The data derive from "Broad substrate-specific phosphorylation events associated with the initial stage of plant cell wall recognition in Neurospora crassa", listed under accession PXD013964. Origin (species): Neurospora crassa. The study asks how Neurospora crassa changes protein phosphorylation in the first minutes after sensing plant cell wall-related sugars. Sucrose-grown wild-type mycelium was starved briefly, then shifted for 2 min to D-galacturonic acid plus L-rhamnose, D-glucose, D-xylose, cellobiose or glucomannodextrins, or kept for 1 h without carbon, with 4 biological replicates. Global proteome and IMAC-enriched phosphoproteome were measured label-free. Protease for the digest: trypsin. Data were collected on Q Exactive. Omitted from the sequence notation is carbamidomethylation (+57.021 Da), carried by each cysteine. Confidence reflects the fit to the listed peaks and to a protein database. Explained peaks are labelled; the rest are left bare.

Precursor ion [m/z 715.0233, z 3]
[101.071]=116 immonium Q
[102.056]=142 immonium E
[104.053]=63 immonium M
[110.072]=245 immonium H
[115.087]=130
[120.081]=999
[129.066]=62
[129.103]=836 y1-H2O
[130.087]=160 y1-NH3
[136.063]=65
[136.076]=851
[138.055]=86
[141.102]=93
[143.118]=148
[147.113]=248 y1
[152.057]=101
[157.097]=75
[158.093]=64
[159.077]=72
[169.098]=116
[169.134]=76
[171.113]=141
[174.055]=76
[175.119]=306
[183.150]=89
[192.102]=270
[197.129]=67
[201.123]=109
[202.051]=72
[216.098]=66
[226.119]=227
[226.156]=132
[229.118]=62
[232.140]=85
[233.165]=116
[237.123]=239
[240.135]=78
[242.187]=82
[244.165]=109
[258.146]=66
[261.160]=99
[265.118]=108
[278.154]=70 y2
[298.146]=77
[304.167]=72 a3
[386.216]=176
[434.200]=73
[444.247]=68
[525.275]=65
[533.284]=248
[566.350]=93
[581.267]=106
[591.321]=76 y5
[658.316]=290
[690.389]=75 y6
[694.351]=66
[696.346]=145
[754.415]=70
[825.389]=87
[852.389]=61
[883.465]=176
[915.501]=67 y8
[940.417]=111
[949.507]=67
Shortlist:
1. AM[Oxidation]LEHSLVESDPQVAEIMK: 0.90
PTMs: oxidation on M2 | Chemical formula: C91H151N23O32S2 | Calculated monoisotopic mass: 2142.0337 Da | Matched intensity: 22% | Source protein: Serine hydroxymethyltransferase, cytosolic (for, P34898) | Protein's organism: Neurospora crassa